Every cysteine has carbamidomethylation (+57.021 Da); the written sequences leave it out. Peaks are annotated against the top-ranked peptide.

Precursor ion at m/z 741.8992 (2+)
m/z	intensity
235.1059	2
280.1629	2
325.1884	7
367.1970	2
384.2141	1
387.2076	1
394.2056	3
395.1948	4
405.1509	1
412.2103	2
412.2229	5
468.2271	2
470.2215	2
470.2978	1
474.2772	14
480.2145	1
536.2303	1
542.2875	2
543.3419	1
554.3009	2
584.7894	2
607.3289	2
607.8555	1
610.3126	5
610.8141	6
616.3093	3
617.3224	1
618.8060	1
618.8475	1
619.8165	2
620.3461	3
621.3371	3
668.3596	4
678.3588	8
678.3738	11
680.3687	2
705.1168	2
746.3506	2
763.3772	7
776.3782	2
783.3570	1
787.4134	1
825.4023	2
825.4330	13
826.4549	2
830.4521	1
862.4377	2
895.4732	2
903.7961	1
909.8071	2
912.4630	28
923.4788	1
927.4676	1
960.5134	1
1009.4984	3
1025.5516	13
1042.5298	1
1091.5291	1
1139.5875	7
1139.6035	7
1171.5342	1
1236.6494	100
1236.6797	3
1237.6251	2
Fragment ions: internal-SF 235.1059; internal-PNI 325.1884; y(4)+ 474.2772; b(5)-NH3+ 554.3009; y(11)-NH3++ 610.3126; y(11)-NH3++ isotope 610.8141; internal-PNISFG 616.3093; y(5)+ 621.3371; y(12)++ 668.3596; y(6)+ 678.3588; b(7)-H2O+ 787.4134; y(7)+ 825.4330; b(8)+ 862.4377; y(8)+ 912.4630; b(9)+ 1009.4984; y(9)+ 1025.5516; y(10)+ 1139.5875; y(11)+ 1236.6494
Possible identities:
1. FVPNISFGFPVMK (99%)
PTMs: none
Chemical formula: C73H107N15O16S
Precursor error: +6.6 ppm
Share of listed intensity explained: 68%
Source protein: Ribulose-phosphate 3-epimerase (rpe, A0A3M7LD02)
Location: 42-54
Species: Chryseobacterium nematophagum

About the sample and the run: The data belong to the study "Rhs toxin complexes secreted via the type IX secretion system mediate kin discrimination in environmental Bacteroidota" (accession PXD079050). Source species: Chryseobacterium nematophagum. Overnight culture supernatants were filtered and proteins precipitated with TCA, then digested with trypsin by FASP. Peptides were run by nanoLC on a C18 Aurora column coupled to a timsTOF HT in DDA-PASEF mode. The protease used was trypsin. The spectra were recorded on timsTOF HT.